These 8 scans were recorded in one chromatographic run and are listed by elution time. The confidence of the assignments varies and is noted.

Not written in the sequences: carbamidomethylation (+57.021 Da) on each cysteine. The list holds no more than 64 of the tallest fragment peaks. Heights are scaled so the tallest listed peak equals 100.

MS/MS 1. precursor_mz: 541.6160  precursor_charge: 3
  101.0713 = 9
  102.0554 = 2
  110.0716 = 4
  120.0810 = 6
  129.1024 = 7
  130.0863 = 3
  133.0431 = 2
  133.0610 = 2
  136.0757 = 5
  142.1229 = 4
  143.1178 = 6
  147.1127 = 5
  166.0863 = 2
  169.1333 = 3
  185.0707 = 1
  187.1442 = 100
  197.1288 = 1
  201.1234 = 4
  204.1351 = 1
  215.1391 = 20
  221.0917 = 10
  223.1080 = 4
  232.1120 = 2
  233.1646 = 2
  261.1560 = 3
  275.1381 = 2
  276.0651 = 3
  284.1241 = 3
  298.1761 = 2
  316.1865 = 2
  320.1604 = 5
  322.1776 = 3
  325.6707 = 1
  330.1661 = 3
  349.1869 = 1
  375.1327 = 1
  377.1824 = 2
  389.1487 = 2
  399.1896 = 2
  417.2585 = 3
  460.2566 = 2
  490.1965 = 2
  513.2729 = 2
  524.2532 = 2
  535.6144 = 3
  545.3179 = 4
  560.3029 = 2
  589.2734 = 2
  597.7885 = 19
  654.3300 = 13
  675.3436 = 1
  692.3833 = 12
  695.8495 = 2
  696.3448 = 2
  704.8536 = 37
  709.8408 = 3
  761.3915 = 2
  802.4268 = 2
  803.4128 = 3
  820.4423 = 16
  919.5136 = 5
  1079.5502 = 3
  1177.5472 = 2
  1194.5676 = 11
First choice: TLTIDCVQFQRGGK
ID confidence: firm
Modified residues: only the fixed ones; Share of listed intensity explained: 79%; Backbone bonds with an ion: 13 of 13; Observed mass: 1621.826 Da
Explained peaks: {"101.0713": "immonium Q", "120.0810": "immonium F", "129.1024": "y1-H2O", "130.0863": "y1-NH3", "133.0431": "immonium C(cam)", "147.1127": "y1", "187.1442": "a2", "197.1288": "b2-H2O", "204.1351": "y2", "215.1391": "b2", "261.1560": "y3", "276.0651": "internal DC", "298.1761": "b3-H2O", "316.1865": "b3", "330.1661": "internal TID", "375.1327": "internal DCV", "389.1487": "internal IDC", "417.2585": "y4", "460.2566": "y8^2+", "490.1965": "internal TIDC", "535.6144": "precursor-H2O^3+", "545.3179": "y5", "589.2734": "y10-NH3^2+", "597.7885": "y10^2+", "654.3300": "y11^2+", "692.3833": "y6", "695.8495": "y12-H2O^2+", "696.3448": "y12-NH3^2+", "704.8536": "y12^2+", "761.3915": "y13^2+", "820.4423": "y7", "919.5136": "y8", "1079.5502": "y9", "1177.5472": "y10-NH3", "1194.5676": "y10"}

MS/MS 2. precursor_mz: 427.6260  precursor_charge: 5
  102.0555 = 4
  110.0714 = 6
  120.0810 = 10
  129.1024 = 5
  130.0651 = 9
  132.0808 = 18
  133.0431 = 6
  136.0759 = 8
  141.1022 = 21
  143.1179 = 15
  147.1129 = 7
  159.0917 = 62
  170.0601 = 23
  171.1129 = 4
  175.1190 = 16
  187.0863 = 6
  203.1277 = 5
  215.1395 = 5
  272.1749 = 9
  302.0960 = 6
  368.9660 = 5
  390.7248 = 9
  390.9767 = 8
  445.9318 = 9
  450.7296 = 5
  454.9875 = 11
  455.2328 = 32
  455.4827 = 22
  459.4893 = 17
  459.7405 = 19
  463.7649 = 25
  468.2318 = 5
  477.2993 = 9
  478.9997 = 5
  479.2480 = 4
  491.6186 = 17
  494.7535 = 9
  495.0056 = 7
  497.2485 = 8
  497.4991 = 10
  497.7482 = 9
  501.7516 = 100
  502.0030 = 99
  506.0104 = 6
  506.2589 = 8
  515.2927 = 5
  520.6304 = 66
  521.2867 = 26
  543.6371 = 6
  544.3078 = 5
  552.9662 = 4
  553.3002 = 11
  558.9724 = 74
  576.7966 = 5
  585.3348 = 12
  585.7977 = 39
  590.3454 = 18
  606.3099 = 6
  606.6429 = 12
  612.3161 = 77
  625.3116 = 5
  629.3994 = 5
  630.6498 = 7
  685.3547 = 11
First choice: LWCN[+0.9840]SHRPELVRPALER
ID confidence: good
Modified residues: deamidation on N4; Share of listed intensity explained: 35%; Backbone bonds with an ion: 9 of 16; Observed mass: 2133.094 Da
Explained peaks: {"102.0555": "immonium E", "110.0714": "immonium H", "133.0431": "immonium C(cam)", "159.0917": "immonium W", "175.1190": "y1", "272.1749": "a2", "445.9318": "y11^3+", "477.2993": "y8^2+", "491.6186": "y12^3+", "520.6304": "y13^3+", "558.9724": "y14^3+", "585.3348": "y5", "590.3454": "y10^2+", "612.3161": "y15^3+"}

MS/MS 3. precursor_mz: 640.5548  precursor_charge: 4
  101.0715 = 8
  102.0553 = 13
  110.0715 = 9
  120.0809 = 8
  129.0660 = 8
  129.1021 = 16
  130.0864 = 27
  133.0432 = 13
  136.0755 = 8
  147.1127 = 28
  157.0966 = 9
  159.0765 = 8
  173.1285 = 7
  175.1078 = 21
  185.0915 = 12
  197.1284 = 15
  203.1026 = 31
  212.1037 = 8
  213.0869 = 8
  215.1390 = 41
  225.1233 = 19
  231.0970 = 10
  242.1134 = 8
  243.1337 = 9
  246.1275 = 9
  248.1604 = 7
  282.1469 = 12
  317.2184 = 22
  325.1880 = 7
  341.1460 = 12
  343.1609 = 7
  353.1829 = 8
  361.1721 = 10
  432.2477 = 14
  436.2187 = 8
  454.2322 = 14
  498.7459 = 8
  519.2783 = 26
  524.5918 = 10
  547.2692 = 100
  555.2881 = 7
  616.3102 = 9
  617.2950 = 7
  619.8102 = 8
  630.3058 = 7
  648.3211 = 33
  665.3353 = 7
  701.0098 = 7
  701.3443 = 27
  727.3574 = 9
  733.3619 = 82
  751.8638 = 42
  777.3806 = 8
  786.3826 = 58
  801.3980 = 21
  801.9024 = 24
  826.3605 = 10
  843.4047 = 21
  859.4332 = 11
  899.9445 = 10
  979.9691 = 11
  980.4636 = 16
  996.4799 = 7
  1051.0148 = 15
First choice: TTGTPPDSSLVTYELHSRPEQDK selected as M+1
ID confidence: good
Modified residues: none; Share of listed intensity explained: 55%; Backbone bonds with an ion: 11 of 22; Observed mass: 2558.190 Da (M+1 peak)
Explained peaks: {"101.0715": "immonium Q", "102.0553": "immonium E", "110.0715": "immonium H", "129.1021": "y1-H2O", "130.0864": "y1-NH3", "136.0755": "immonium Y", "147.1127": "y1", "159.0765": "internal TG", "175.1078": "a2", "185.0915": "b2-H2O", "203.1026": "b2", "213.0869": "internal PD", "215.1390": "internal EL-CO", "225.1233": "internal EL-H2O", "242.1134": "b3-H2O", "243.1337": "internal EL", "343.1609": "b4-H2O", "353.1829": "internal GTPP", "361.1721": "b4", "498.7459": "y8^2+", "619.8102": "y10^2+", "648.3211": "b18^3+", "701.0098": "y18^3+", "701.3443": "y11^2+", "733.3619": "y19^3+", "751.8638": "y12^2+", "801.3980": "y13^2+", "801.9024": "y13^2+ M+1", "826.3605": "b9-H2O", "859.4332": "y7", "996.4799": "y8", "1051.0148": "y18^2+"}

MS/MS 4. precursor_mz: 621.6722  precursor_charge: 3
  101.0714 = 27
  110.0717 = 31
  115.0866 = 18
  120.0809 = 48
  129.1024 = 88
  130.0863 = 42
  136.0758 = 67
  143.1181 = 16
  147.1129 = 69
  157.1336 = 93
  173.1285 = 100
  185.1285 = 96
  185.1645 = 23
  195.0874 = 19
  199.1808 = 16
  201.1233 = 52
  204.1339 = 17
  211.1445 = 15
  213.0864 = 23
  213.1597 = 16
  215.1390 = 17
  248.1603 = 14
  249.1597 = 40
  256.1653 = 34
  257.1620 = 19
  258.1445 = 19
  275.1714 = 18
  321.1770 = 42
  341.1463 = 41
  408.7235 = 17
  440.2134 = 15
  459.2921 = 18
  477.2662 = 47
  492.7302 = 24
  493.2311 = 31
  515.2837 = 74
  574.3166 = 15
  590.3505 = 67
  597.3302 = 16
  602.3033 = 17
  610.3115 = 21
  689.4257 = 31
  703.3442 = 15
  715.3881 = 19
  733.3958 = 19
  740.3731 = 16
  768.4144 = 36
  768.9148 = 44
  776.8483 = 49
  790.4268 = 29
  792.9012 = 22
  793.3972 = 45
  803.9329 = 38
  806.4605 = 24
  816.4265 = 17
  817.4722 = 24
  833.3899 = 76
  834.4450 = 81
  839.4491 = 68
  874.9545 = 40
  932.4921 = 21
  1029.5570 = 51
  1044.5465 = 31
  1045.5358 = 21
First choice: IARSGFTTPN[+0.9840]QVLGVSSK
ID confidence: tentative
Other candidates: IARSGFTTPNQ[+0.9840]VLGVSSK (tentative)
Same sequence; the site is what is uncertain.
Observed mass: 1861.995 Da
Explained peaks (top candidate): {"101.0714": "immonium Q", "120.0809": "immonium F", "129.1024": "y1-H2O", "130.0863": "y1-NH3", "147.1129": "y1", "157.1336": "a2", "185.1285": "b2", "321.1770": "y3", "341.1463": "internal PN[+0.9840]Q", "408.7235": "b8-H2O^2+", "440.2134": "internal PN[+0.9840]QV", "477.2662": "y5", "515.2837": "y10^2+", "590.3505": "y6", "689.4257": "y7", "715.3881": "b7-H2O", "733.3958": "b7", "817.4722": "y8", "834.4450": "b8", "1029.5570": "y10"}

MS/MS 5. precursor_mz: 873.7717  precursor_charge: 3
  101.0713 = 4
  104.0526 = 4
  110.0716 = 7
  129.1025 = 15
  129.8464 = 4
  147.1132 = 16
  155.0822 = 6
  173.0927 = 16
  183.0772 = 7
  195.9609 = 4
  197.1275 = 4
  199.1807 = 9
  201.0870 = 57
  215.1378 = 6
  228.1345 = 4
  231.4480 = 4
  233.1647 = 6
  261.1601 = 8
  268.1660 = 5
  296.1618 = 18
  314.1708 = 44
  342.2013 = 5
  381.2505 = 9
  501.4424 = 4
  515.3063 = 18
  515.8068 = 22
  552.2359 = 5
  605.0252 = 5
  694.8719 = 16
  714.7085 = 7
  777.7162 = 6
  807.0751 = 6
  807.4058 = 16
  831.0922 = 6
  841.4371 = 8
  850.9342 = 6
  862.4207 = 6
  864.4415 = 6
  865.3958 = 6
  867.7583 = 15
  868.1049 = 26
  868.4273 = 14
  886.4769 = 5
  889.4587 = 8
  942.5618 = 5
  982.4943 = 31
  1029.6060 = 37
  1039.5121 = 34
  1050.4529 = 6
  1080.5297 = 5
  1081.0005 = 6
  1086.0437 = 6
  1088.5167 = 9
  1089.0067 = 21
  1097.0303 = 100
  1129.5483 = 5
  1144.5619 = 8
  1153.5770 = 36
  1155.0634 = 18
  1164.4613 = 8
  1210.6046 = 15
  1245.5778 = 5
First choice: EALIDNGEEFSGRGN[+0.9840]SPISQRITK
ID confidence: good
Modified residues: deamidation on N15; Share of listed intensity explained: 62%; Backbone bonds with an ion: 8 of 23; Observed mass: 2618.293 Da
Explained peaks: {"101.0713": "immonium Q", "129.1025": "y1-H2O", "147.1132": "y1", "173.0927": "a2", "183.0772": "b2-H2O", "197.1275": "internal IT-H2O", "201.0870": "b2", "215.1378": "internal IT", "296.1618": "b3-H2O", "314.1708": "b3", "342.2013": "internal LID", "515.3063": "y9^2+", "515.8068": "y9^2+ M+1", "807.0751": "y22^3+", "807.4058": "y22^3+ M+1", "889.4587": "y16^2+", "982.4943": "y18^2+", "1029.6060": "y9", "1039.5121": "y19^2+", "1088.5167": "y20-NH3^2+", "1097.0303": "y20^2+", "1144.5619": "y21-H2O^2+", "1153.5770": "y21^2+"}

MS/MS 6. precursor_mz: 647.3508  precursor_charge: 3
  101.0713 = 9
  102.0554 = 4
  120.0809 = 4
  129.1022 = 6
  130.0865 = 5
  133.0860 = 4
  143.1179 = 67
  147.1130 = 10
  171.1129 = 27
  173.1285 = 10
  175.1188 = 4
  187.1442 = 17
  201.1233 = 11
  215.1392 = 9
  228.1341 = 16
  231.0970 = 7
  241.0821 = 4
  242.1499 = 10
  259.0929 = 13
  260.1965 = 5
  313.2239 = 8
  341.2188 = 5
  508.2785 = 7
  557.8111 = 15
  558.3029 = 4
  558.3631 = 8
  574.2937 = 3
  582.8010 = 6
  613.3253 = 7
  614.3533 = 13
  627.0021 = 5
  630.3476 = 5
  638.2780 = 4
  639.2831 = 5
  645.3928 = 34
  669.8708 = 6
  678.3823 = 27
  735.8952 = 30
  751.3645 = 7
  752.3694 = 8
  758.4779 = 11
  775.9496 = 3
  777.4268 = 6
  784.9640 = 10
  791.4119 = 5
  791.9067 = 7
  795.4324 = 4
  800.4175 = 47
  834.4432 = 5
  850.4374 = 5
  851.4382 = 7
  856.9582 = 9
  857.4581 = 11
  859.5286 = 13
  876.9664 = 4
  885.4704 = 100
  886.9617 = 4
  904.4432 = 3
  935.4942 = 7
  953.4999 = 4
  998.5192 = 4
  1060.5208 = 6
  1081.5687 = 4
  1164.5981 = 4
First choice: AVGLEDQIVSQGIPMRAR
ID confidence: firm
Modified residues: none; Share of listed intensity explained: 60%; Backbone bonds with an ion: 10 of 17; Observed mass: 1939.031 Da
Explained peaks: {"101.0713": "immonium Q", "102.0554": "immonium E", "143.1179": "a2", "171.1129": "b2", "175.1188": "y1", "228.1341": "b3", "242.1499": "internal QI", "313.2239": "a4", "341.2188": "b4", "508.2785": "y9^2+", "557.8111": "y10^2+", "613.3253": "y5-NH3", "614.3533": "y11^2+", "630.3476": "y5", "669.8708": "y12-NH3^2+", "678.3823": "y12^2+", "735.8952": "y13^2+", "791.4119": "y14-H2O^2+", "791.9067": "y14-NH3^2+", "800.4175": "y14^2+", "856.9582": "y15^2+", "857.4581": "y15^2+ M+1", "885.4704": "y16^2+", "998.5192": "y9-NH3"}
Likely also present: EELPRAVGTQTLSGAGLLK, charge 3, m/z 647.37; its peaks: y1 147.1130, b2 259.0929, y2 260.1965, y6 558.3631, y7 645.3928, y8 758.4779, b7 795.4324, y9 859.5286, b9 953.4999, b10 1081.5687

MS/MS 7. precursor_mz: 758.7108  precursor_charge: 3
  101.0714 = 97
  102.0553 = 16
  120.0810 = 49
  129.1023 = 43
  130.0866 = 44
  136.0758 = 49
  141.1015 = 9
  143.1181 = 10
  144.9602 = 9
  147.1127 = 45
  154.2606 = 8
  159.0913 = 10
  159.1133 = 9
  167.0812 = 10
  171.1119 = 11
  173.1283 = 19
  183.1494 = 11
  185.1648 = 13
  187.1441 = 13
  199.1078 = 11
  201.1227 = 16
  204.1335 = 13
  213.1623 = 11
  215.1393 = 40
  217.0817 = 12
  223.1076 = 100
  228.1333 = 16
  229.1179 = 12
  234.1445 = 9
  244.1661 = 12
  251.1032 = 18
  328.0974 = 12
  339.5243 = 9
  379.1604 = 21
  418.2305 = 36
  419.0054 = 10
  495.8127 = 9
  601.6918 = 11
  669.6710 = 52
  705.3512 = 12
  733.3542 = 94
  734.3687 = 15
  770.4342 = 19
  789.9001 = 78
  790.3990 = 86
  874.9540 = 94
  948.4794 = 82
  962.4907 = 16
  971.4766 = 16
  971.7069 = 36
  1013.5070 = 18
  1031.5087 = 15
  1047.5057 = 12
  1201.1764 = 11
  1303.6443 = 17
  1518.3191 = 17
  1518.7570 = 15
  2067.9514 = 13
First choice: SYQFGIIGNDRVSGAGFSPSSK
ID confidence: good
Modified residues: none; Share of listed intensity explained: 61%; Backbone bonds with an ion: 8 of 21; Observed mass: 2273.111 Da
Explained peaks: {"101.0714": "immonium Q", "120.0810": "immonium F", "129.1023": "y1-H2O", "130.0866": "y1-NH3", "136.0758": "immonium Y", "143.1181": "internal GI-CO", "147.1127": "y1", "171.1119": "internal GI", "223.1076": "a2", "234.1445": "y2", "251.1032": "b2", "379.1604": "b3", "418.2305": "y4", "733.3542": "y15^2+", "789.9001": "y16^2+", "790.3990": "y16^2+ M+1", "874.9540": "y18^2+", "948.4794": "y19^2+"}

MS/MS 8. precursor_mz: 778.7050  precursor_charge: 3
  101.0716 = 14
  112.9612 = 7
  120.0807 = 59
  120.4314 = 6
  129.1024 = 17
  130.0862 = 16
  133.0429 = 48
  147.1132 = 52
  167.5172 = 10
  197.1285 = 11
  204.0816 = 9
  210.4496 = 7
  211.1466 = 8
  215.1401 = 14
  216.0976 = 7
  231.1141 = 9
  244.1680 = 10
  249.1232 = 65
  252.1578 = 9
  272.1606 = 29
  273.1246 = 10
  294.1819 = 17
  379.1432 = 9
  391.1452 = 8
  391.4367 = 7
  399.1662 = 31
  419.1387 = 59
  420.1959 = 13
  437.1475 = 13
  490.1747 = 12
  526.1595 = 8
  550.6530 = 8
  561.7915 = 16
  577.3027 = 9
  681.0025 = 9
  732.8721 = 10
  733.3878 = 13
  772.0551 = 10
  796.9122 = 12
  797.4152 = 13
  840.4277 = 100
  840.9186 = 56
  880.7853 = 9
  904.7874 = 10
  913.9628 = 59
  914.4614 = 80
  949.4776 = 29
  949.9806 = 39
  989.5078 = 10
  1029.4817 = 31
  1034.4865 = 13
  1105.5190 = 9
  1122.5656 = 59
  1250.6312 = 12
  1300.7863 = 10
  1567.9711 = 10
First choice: EFCAFSQTLQPQNRDAFFK
ID confidence: firm
Modified residues: only the fixed ones; Share of listed intensity explained: 71%; Backbone bonds with an ion: 10 of 18; Observed mass: 2333.093 Da
Explained peaks: {"101.0716": "immonium Q", "120.0807": "immonium F", "129.1024": "y1-H2O", "130.0862": "y1-NH3", "133.0429": "immonium C(cam)", "147.1132": "y1", "197.1285": "internal TL-H2O", "215.1401": "internal TL", "216.0976": "internal SQ", "249.1232": "a2", "294.1819": "y2", "379.1432": "internal FCA", "419.1387": "b3-H2O", "437.1475": "b3", "490.1747": "b4-H2O", "561.7915": "y9^2+", "732.8721": "y12^2+", "796.9122": "y13^2+", "797.4152": "y13^2+ M+1", "840.4277": "y14^2+", "913.9628": "y15^2+", "914.4614": "y15^2+ M+1", "949.4776": "y16^2+", "949.9806": "y16^2+ M+1", "1029.4817": "y17^2+", "1122.5656": "y9", "1250.6312": "y10"}

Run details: Species: Homo sapiens. Sample details: method: Q Exactive, LC-MS/MS. Proteolytic enzyme: trypsin. How were the ions fragmented? By HCD.